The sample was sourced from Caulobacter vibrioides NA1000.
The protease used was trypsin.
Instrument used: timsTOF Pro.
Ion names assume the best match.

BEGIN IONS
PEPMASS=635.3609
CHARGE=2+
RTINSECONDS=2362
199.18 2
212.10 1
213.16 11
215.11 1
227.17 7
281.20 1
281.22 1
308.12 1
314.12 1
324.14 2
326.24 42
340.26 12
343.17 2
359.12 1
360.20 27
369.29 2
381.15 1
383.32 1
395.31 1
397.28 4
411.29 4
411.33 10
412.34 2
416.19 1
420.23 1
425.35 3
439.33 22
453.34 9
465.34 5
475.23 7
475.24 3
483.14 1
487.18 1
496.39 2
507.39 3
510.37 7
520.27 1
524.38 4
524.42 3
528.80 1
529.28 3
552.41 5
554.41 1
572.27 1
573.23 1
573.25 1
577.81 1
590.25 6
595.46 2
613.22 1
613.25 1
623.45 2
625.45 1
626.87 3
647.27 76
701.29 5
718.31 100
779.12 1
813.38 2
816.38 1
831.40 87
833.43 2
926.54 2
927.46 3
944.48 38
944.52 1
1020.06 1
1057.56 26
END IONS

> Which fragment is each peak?
199.18 -> internal-LL-CO, 213.16 -> b2, 227.17 -> internal-LL, 324.14 -> y6(2+), 326.24 -> b3, 340.26 -> internal-LLL, 343.17 -> y3-NH3, 359.12 -> internal-DDQ, 360.20 -> y3, 411.29 -> internal-LLLA, 411.33 -> a4, 439.33 -> b4, 453.34 -> internal-LLLL, 475.23 -> y4, 520.27 -> y10-H2O(2+), 524.42 -> a5, 529.28 -> y10(2+), 552.41 -> b5, 573.23 -> y5-NH3, 590.25 -> y5, 595.46 -> a6, 623.45 -> b6, 647.27 -> y6, 701.29 -> y7-NH3, 718.31 -> y7, 813.38 -> y8-H2O, 831.40 -> y8, 927.46 -> y9-NH3, 944.48 -> y9, 1057.56 -> y10

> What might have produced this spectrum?
VLLLLAGDDQGR (prob. 99%)

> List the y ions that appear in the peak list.
y3, y4, y5, y6, y7, y8, y9 and y10.

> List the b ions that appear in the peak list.
b2, b3, b4, b5 and b6.